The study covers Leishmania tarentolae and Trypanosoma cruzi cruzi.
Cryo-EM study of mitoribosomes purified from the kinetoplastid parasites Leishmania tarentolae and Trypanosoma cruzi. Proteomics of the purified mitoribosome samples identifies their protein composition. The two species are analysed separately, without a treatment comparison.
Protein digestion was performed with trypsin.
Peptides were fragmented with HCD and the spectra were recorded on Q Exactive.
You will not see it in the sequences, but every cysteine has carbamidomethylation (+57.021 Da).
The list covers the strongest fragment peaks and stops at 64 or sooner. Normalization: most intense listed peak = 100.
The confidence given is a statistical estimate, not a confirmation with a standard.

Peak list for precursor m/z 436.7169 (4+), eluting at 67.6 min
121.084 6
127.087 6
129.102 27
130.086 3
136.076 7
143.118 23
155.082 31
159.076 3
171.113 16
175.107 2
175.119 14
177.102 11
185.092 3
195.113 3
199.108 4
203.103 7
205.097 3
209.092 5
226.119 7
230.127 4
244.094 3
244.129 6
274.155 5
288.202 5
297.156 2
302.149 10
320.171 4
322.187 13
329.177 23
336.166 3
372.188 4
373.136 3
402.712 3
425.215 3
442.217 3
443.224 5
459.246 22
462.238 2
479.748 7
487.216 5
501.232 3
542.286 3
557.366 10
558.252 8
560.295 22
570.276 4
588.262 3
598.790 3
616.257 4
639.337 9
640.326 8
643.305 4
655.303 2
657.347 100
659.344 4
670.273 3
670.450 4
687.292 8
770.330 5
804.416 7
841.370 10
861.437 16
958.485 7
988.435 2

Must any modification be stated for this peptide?
No modification to report.

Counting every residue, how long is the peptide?
A total of 15 residues.

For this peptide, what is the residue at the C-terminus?
Arginine, written R.

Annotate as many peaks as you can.
127.087 = internal PG-CO; 143.118 = a2+; 155.082 = internal PG; 171.113 = b2+; 175.119 = y1+; 177.102 = internal GF-CO; 199.108 = b4-NH3++; 205.097 = internal GF; 230.127 = y3++; 244.094 = internal QD; 244.129 = internal DK; 302.149 = internal PGF; 320.171 = y8+++; 322.187 = y2+; 329.177 = y5++; 336.166 = internal PTH; 372.188 = internal DKQ; 373.136 = internal QDE; 402.712 = y6++; 443.224 = internal ADKQ; 459.246 = y3+; 479.748 = y8++; 487.216 = internal DKQD; 501.232 = internal KQDE; 542.286 = y4-H2O+; 560.295 = y4+; 639.337 = y5-H2O+; 640.326 = y5-NH3+; 643.305 = b12++; 657.347 = y5+; 804.416 = y6+; 861.437 = y7+; 958.485 = y8+

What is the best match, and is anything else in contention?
{"VADKQDEPGFPTHFR": "secure"}

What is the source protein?
Uncharacterized protein (LtaPh_3634700, A0A640KUV3, Leishmania tarentolae), residues 88 to 102.

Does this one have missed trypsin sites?
Cleavage did not occur after K4; the total is 1.

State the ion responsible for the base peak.
Ion y5+ is the peak at m/z 657.347: the last 5 residues (PTHFR), charge 1+.